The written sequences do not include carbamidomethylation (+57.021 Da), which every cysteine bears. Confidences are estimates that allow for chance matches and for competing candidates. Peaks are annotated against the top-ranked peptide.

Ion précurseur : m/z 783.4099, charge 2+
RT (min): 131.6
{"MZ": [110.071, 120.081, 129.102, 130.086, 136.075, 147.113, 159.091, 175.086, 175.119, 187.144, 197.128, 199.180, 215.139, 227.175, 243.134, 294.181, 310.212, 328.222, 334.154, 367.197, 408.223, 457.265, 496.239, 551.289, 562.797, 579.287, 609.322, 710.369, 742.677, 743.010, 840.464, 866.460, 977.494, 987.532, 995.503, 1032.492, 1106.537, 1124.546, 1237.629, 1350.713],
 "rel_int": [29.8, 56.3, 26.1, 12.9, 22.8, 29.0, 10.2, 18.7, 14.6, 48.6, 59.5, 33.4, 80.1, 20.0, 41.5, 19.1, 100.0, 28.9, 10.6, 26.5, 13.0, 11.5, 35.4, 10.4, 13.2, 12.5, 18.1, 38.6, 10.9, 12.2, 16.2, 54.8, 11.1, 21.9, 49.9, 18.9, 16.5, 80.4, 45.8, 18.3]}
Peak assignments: y1 +K at 147.113 | y2 +F at 294.181 | y3 +N at 408.223 | y7 at 840.464 | y8 +F at 987.532 | y9^2 +H at 562.797 | b2 +IE at 243.134 | b5 +AQH at 579.287 | y1-18 at 129.102 | y1-17 at 130.086 | a2 at 215.139 | a5 at 551.289 | immonium H at 110.071 | immonium F at 120.081
Leading candidate: IEAQHFATFLNFK (prob. 99%)
PTMs: none
Error: +0.9 ppm
Share of listed intensity explained: 32%
Neutral mass: 1564.805 Da
Residues whose order the peaks leave open: I1-E2, A3-Q4, A7-L10

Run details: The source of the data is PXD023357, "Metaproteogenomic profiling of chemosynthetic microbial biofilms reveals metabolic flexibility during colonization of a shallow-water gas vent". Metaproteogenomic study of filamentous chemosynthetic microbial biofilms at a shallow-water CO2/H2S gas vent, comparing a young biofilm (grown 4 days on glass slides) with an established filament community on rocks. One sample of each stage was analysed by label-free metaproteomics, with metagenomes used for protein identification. Protease: trypsin.